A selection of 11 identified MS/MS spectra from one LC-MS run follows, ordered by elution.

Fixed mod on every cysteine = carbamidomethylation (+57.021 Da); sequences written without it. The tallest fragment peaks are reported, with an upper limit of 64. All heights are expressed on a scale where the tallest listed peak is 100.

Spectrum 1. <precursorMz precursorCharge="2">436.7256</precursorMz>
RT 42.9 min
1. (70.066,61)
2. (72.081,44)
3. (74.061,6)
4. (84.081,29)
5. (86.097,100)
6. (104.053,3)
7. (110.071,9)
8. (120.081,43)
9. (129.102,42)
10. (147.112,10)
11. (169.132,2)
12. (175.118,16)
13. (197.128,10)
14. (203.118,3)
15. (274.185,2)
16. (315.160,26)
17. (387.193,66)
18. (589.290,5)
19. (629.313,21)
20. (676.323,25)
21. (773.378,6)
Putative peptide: VPSADEVR
Probability: 0.99
Matched intensity: 45%; Cleavages seen: 5 of 7; Protein match: Cell division protein FtsL (ftsL, Q88N83); Position in protein: 86-93
Ion assignments: y1 175.118; y2 274.185; y5 589.290; y6 676.323; y7 773.378; y7++ 387.193; b2 197.128; a2 169.132; imm(P) 70.066; imm(V) 72.081

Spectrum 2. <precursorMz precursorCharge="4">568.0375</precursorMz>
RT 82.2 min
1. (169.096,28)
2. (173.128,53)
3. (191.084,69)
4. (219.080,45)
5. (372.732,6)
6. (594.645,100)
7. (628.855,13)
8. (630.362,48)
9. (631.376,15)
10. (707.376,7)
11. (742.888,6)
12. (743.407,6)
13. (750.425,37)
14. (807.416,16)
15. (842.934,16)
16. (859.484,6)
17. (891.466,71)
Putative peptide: SMTPAPAEASAPKREDPAMLAK
Probability: 0.90
Matched intensity: 75%; Cleavages seen: 7 of 21; Protein match: Alpha-2-macroglobulin (yfhM, Q88QC4); Position in protein: 32-53
Ion assignments: y6 630.362; y13++ 707.376; y14++ 742.888; y15++ 807.416; y16++ 842.934; y17++ 891.466; y17+++ 594.645; b2 219.080; a2 191.084; internal-PA 169.096

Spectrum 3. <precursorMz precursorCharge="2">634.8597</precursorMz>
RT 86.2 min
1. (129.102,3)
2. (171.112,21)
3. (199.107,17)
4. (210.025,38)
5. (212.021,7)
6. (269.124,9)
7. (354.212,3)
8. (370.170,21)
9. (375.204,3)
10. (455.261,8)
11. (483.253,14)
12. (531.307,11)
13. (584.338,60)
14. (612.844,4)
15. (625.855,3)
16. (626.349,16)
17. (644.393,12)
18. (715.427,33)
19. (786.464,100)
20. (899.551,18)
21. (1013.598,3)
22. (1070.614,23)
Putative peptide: TPGNIAAIRPMK
Probability: 0.99
Matched intensity: 88%; Cleavages seen: 9 of 11; Protein match: Cell shape-determining protein MreB (mreB, Q88PB7); Position in protein: 91-102
Ion assignments: y3 375.204; y4 531.307; y5 644.393; y6 715.427; y7 786.464; y8 899.551; y9 1013.598; y10 1070.614; y11++ 584.338; b2 199.107; b4 370.170; b5 483.253; y1-H2O 129.102; a2 171.112; a5 455.261; precursor-H2O++ 625.855; precursor-NH3++ 626.349; internal-PGN 269.124

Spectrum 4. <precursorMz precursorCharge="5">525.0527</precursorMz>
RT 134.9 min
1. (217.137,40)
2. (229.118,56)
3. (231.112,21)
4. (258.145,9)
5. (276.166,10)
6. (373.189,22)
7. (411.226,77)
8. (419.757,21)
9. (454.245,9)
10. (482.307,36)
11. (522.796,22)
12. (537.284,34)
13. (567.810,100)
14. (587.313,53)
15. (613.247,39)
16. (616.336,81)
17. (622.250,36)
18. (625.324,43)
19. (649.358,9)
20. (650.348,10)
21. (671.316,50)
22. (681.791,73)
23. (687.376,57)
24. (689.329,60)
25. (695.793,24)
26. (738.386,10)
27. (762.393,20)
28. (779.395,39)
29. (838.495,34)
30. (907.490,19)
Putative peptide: SSDKMYYSHSGFPGGIKEINFEK
Probability: 0.90
Matched intensity: 40%; Cleavages seen: 6 of 22; Protein match: Large ribosomal subunit protein uL13 (rplM, Q88N97); Position in protein: 69-91
Ion assignments: y5 650.348; y6 779.395; y7 907.490; y7++ 454.245; y10++ 567.810; y11++ 616.336; y11+++ 411.226; b11++ 622.250; b12++ 695.793; y2-H2O 258.145; b11-H2O++ 613.247

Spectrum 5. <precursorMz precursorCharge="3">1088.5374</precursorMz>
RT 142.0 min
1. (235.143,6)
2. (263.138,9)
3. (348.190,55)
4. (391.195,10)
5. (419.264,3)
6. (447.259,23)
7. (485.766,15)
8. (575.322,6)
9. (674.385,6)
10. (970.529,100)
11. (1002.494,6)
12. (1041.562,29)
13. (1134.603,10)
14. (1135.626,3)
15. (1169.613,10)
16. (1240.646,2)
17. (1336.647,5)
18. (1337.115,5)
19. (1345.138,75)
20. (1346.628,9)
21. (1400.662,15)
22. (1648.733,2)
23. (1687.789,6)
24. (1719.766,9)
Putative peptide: AIYVQPGGGYDKVEVGTCEAQAPQAGEITVR
Probability: 0.90
Matched intensity: 89%; Cleavages seen: 9 of 30; Protein match: Alcohol dehydrogenase, zinc-containing (PP_4760, Q88DR3); Position in protein: 5-35
Ion assignments: y6 674.385; y9 970.529; y9++ 485.766; y10 1041.562; y11 1169.613; y12 1240.646; y16 1687.789; y26++ 1345.138; b3 348.190; b4 447.259; b5 575.322; y26-NH3++ 1336.647; y27-NH3++ 1400.662; a4 419.264; internal-YV-CO 235.143; internal-YV 263.138; internal-YVQ 391.195

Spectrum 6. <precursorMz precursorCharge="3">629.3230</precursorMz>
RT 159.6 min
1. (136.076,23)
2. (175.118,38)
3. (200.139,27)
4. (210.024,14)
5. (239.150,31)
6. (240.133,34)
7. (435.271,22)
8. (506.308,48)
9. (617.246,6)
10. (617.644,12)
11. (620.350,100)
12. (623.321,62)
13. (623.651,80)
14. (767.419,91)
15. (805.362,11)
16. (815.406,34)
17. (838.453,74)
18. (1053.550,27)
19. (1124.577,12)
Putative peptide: QKDFDKASQAFNAFLR
Probability: 0.99
Matched intensity: 92%; Cleavages seen: 9 of 15; Protein match: Cell division coordinator CpoB (cpoB, P0A130); Position in protein: 161-176
Ion assignments: y1 175.118; y3 435.271; y4 506.308; y5 620.350; y6 767.419; y7 838.453; y9 1053.550; y10 1124.577; y14++ 815.406; b2-H2O 239.150; b2-NH3 240.133; b5-NH3 617.246; precursor-H2O+++ 623.321; precursor-NH3+++ 623.651; internal-KA 200.139

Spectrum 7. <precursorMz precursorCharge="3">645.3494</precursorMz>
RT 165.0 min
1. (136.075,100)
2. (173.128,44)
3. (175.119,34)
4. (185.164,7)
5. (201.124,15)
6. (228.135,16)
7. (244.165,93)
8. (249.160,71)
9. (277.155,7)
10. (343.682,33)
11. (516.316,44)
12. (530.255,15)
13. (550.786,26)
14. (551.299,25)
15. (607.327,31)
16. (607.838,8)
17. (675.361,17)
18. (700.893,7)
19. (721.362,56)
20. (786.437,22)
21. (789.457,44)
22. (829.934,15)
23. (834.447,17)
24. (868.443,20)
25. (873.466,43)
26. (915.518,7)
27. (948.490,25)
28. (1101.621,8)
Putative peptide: GHDQVLALNLSAATLADPK
Probability: 0.90
Matched intensity: 30%; Cleavages seen: 6 of 18; Protein match: GGDEF domain protein (PP_0165, Q88RG5); Position in protein: 491-509
Ion assignments: y2 244.165; y8 786.437; y9 873.466; b7 721.362; b8 834.447; b9 948.490

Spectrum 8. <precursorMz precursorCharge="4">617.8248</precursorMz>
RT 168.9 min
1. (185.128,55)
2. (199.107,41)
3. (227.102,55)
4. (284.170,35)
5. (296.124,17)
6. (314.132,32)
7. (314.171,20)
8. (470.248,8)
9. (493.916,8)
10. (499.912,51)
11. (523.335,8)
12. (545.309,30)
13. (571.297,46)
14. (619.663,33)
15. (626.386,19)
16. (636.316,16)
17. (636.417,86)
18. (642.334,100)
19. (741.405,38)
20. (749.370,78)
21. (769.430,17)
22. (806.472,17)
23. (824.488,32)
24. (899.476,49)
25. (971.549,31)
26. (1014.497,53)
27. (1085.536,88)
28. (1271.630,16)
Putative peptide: AIEIKAPTFPESVADGTVATWHK
Probability: 0.99
Matched intensity: 83%; Cleavages seen: 14 of 22; Protein match: Dihydrolipoyllysine-residue succinyltransferase component of 2-oxoglutarate dehydrogenase complex (sucB, Q88FB0); Position in protein: 2-24
Ion assignments: y2 284.170; y3 470.248; y4 571.297; y5 642.334; y6 741.405; y8 899.476; y9 1014.497; y10 1085.536; y12 1271.630; y12++ 636.316; y14++ 749.370; y14+++ 499.912; b2 185.128; b3 314.171; b6 626.386; b8 824.488; b9 971.549; b8-H2O 806.472; internal-PT 199.107; internal-PE 227.102; internal-PES-H2O 296.124; internal-PES 314.132

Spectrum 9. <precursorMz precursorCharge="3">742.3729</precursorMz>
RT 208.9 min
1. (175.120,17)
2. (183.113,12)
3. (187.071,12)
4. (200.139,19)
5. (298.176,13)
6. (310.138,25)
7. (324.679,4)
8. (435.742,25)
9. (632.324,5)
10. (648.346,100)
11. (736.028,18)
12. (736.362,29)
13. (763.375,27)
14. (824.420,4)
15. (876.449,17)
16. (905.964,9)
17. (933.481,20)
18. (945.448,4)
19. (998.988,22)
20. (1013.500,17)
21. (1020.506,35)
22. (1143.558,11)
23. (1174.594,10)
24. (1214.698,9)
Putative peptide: TTLIEGDNTFLSGLDPAYAAR
Probability: 0.90
Matched intensity: 61%; Cleavages seen: 7 of 20; Protein match: Sulfonate ABC transporter, periplasmic sulfonate-binding protein (PP_3636, Q88GT2); Position in protein: 346-366
Ion assignments: y1 175.120; y6 648.346; y6++ 324.679; y7 763.375; y8 876.449; y9 933.481; y10 1020.506; b9 945.448; y12-NH3++ 632.324; b3-H2O 298.176; precursor-H2O+++ 736.362; internal-EG 187.071

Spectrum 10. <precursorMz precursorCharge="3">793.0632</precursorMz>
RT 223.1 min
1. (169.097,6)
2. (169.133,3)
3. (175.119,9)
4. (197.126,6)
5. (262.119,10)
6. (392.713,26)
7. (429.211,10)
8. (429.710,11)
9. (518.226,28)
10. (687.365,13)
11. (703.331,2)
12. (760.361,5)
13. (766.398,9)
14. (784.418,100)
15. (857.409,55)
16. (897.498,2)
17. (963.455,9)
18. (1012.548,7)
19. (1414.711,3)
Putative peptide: FNLSMDLAAPASFDLPPDQLSK
Probability: 0.90
Matched intensity: 66%; Cleavages seen: 5 of 21; Protein match: DUF945 domain-containing protein (PP_1230, Q88NH9); Position in protein: 379-400
Ion assignments: y6 687.365; y7 784.418; y7++ 392.713; y8 897.498; y13 1414.711; b2 262.119; b9 963.455; y7-H2O 766.398; internal-AP 169.097; internal-PASFD 518.226

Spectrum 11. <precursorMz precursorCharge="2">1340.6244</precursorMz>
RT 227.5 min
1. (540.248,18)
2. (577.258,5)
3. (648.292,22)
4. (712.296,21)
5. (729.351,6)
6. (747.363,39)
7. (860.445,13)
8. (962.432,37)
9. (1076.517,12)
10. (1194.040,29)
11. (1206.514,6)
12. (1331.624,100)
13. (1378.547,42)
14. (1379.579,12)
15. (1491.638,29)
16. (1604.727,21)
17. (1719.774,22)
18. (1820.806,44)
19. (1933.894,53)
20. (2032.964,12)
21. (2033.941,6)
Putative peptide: EGDKFAVLTDILGDEDHLGDMDFK
Probability: 0.99
Matched intensity: 97%; Cleavages seen: 13 of 23; Protein match: Polyribonucleotide nucleotidyltransferase (pnp, Q88DW0); Position in protein: 472-495
Ion assignments: y4 540.248; y6 712.296; y8 962.432; y10 1206.514; y12 1378.547; y13 1491.638; y14 1604.727; y15 1719.774; y16 1820.806; y17 1933.894; y18 2032.964; b5 577.258; b6 648.292; b7 747.363; b8 860.445; b10 1076.517; b22++ 1194.040; b7-H2O 729.351; precursor-H2O++ 1331.624

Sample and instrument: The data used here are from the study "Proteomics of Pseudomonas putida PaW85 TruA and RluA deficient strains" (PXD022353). The sample was sourced from Pseudomonas putida KT2440. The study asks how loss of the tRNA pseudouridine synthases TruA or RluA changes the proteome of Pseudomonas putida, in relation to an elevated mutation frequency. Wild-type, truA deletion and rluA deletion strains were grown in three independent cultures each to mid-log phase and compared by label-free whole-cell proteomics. Recorded for this sample: strain: PaW85 (KT2440 isogenic); material: whole cells; genotype: wild type; medium: M9 glucose + casamino acids; time: mid-log phase. Proteolysis: trypsin. The experiment used LTQ Orbitrap XL as its mass spectrometer.